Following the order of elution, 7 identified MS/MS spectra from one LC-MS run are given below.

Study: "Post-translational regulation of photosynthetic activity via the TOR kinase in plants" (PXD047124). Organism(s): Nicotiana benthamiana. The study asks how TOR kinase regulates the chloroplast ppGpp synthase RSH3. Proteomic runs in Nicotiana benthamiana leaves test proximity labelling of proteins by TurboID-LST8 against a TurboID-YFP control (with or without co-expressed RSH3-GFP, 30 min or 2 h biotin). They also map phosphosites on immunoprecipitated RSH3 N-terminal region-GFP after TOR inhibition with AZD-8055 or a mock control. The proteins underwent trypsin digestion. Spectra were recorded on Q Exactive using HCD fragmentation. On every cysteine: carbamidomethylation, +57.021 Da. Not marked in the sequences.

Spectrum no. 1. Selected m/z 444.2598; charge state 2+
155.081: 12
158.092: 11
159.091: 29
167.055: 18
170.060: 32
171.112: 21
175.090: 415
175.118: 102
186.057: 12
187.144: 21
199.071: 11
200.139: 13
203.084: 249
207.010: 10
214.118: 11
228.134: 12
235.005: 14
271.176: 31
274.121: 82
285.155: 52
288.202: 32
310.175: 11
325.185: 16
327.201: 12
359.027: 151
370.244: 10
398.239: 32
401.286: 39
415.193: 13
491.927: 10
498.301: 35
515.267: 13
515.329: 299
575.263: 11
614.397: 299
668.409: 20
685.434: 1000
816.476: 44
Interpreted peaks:
mz,ion
158.092,y1-NH3
171.112,int AV
175.090,a2
175.118,y1
200.139,int NL-CO
203.084,b2
214.118,int VN
228.134,int NL
271.176,y2-NH3
274.121,b3
285.155,int AVN
288.202,y2
327.201,int VNL
398.239,int AVNL
401.286,y3
498.301,y4-NH3
515.329,y4
614.397,y5
668.409,y6-NH3
685.434,y6
816.476,y7
Peptide: AMAVNLLR (confidence 0.99)
PTMs: none
Chemical formula: C38H70N12O10S
Theoretical neutral mass: 886.5059 Da
Matched intensity: 88%
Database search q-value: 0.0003
Order not shown by the fragments: none

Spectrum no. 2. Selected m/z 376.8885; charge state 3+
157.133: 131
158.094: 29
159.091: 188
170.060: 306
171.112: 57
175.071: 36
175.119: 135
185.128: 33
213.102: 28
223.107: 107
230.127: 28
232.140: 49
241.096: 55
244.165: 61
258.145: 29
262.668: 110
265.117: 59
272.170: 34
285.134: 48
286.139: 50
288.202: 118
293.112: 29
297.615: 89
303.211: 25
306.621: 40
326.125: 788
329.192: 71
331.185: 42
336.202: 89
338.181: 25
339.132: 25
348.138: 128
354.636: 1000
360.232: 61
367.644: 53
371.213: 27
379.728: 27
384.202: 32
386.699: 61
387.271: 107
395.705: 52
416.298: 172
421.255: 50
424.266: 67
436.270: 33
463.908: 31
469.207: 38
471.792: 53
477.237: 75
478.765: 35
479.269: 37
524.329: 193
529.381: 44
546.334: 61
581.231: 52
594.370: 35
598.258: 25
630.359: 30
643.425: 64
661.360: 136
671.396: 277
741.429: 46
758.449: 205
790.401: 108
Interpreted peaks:
mz,ion
159.091,imm W
230.127,a2
303.211,y2
371.213,b3
379.728,y6++
416.298,y3
436.270,y7++
471.792,y8++
529.381,y4
643.425,y5
741.429,y6-NH3
758.449,y6
Peptide: WAIDNILRK (confidence 0.90)
PTMs: none
Chemical formula: C52H85N15O13
Theoretical neutral mass: 1127.6451 Da
Matched intensity: 14%
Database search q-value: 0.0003
Order not shown by the fragments: R8-K9

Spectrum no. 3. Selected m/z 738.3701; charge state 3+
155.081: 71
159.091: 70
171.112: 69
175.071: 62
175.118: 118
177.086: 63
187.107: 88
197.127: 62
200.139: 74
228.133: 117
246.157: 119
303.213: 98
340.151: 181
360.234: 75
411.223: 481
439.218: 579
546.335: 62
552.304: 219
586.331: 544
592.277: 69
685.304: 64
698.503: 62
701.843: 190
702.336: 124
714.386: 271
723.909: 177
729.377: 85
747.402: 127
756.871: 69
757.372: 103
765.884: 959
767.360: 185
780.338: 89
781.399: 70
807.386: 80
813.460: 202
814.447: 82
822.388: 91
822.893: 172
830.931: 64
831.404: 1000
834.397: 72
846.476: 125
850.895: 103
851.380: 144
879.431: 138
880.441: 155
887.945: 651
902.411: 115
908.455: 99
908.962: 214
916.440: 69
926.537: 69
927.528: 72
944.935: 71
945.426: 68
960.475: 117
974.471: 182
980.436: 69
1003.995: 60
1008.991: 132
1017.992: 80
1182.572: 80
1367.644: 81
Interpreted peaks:
mz,ion
197.127,a2
303.213,y2
340.151,b3
411.223,a4
439.218,b4
552.304,b5
701.843,y12++
729.377,y6-H2O
747.402,y6
756.871,y14-H2O++
757.372,y14-NH3++
765.884,y14++
822.388,y15-H2O++
822.893,y15-NH3++
831.404,y15++
846.476,y7
879.431,y16-NH3++
887.945,y16++
1367.644,b13
Peptide: [-17.0265]-QLDVLMGANRNGDVTEVDRK (confidence 0.90)
PTMs: cyclisation to pyroglutamate on the N-terminus
Chemical formula: C91H153N29O33S
Theoretical neutral mass: 2212.0906 Da
Matched intensity: 52%
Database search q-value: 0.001
Order not shown by the fragments: Q1-D3, G7-A8, N9-D13, T15-D18, R19-K20

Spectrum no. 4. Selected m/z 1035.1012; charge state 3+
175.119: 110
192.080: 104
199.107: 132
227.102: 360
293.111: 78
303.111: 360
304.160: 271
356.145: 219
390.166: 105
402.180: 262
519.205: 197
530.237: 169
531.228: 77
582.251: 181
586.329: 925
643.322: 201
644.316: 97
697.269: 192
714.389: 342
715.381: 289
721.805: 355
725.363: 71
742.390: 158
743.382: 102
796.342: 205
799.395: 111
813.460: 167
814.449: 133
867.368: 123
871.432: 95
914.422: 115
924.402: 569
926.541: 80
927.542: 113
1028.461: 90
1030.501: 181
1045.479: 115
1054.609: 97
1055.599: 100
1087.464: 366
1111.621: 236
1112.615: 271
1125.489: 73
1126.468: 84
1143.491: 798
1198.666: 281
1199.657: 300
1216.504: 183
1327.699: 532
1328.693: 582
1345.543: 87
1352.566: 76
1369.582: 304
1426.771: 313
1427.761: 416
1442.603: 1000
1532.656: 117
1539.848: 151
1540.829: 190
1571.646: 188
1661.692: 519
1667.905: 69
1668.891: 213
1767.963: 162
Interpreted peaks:
mz,ion
175.119,y1
199.107,int PE-CO
227.102,int PE
293.111,int EY
304.160,y2
356.145,int EPE
390.166,y6-NH3++
519.205,int PEYE
582.251,y4
697.269,y5
721.805,y12++
796.342,y6
799.395,b7
867.368,y7
914.422,b8
924.402,y8
1028.461,b9
1087.464,y9
1125.489,b10-H2O
1126.468,b10-NH3
1143.491,b10
1216.504,y10
1345.543,y11
1352.566,b12-NH3
1369.582,b12
1442.603,y12
1532.656,b13
1571.646,y13
1661.692,b14
Peptide: GERLDLDDNDPEYEPEEYGAVDYDER (confidence 0.99)
PTMs: none
Chemical formula: C131H187N33O55
Theoretical neutral mass: 3102.2850 Da
Matched intensity: 48%
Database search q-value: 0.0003
Order not shown by the fragments: G1-D7, P11-E12, Y23-D24

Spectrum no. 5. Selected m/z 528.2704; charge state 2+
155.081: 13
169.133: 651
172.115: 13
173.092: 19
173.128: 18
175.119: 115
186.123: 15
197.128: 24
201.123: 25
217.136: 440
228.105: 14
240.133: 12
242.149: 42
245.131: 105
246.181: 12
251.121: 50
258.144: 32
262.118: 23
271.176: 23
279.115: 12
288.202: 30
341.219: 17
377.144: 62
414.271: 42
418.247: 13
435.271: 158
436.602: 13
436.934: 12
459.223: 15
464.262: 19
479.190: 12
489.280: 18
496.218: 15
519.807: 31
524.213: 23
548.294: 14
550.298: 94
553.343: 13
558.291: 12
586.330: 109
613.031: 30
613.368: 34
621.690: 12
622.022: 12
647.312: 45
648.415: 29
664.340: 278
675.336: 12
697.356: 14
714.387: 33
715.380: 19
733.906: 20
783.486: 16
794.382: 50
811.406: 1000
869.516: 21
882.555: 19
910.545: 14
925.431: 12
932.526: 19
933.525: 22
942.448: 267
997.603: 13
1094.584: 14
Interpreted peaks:
mz,ion
175.119,y1
217.136,a2
245.131,b2
251.121,int MF-CO
262.118,int FN
271.176,y2-NH3
279.115,int MF
288.202,y2
377.144,int FND
418.247,y3-NH3
435.271,y3
524.213,int FNDF
550.298,y4
647.312,y5-NH3
664.340,y5
794.382,y6-NH3
811.406,y6
942.448,y7
Peptide: LMFNDFIR (confidence 0.99)
PTMs: none
Chemical formula: C49H74N12O12S
Theoretical neutral mass: 1054.5270 Da
Matched intensity: 64%
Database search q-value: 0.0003
Order not shown by the fragments: none

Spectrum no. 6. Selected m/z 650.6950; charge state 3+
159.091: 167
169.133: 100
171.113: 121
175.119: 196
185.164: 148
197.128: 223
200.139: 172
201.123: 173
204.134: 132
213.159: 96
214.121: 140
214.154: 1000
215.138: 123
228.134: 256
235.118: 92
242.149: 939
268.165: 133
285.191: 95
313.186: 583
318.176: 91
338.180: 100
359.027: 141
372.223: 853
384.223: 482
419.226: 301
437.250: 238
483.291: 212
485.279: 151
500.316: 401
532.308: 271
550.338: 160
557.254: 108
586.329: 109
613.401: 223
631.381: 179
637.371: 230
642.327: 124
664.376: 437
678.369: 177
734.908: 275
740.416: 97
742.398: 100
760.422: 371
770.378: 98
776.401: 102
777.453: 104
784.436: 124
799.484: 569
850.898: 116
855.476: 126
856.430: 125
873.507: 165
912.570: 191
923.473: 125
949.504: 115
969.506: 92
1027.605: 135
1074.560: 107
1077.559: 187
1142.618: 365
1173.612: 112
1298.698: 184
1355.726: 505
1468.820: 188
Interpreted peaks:
mz,ion
204.134,y2
318.176,y3
338.180,b3
419.226,y4
437.250,b4
532.308,y5
550.338,b5
631.381,y6
664.376,b6
742.398,y7-H2O
760.422,y7
777.453,b7
873.507,y8
949.504,b9
1077.559,b10
1173.612,y11
Peptide: HSIVINLGDQLEVITNGK (confidence 0.99)
PTMs: none
Chemical formula: C85H144N24O28
Theoretical neutral mass: 1949.0582 Da
Matched intensity: 21%
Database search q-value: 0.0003
Order not shown by the fragments: H1-I3, G8-D9, G17-K18

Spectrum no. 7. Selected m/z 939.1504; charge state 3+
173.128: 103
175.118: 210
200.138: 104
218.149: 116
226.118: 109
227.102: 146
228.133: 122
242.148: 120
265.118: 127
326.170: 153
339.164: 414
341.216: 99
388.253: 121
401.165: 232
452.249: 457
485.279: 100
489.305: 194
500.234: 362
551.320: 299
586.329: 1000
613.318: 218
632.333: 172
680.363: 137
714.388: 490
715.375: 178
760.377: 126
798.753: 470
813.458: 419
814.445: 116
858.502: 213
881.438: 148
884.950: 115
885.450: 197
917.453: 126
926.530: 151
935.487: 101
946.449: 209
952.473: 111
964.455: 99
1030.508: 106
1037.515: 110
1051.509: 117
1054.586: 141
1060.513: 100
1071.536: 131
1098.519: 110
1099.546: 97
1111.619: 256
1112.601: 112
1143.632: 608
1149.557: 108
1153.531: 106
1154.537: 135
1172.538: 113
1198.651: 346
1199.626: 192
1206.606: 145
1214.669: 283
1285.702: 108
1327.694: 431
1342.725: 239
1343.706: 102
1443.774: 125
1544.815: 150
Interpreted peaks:
mz,ion
200.138,y2-H2O
218.149,y2
242.148,int GLA
326.170,int PEV
388.253,y4
401.165,b4
489.305,y5
500.234,b5
613.318,b6
760.377,b7
858.502,y8
935.487,y19++
946.449,b9
1143.632,y11
1154.537,b11-H2O
1172.538,b11
1199.626,y24-NH3++
1214.669,y12
1285.702,y13
1342.725,y14
1443.774,y15
1544.815,y16
Peptide: AAEEVIFGEPEVTTGAAGDLQQITGLAK (confidence 0.99)
PTMs: none
Chemical formula: C123H199N31O44
Theoretical neutral mass: 2814.4287 Da
Matched intensity: 33%
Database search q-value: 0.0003
Order not shown by the fragments: A1-E4, G8-E9, P10-E11, G18-L20, Q21-I23, G25-L26, A27-K28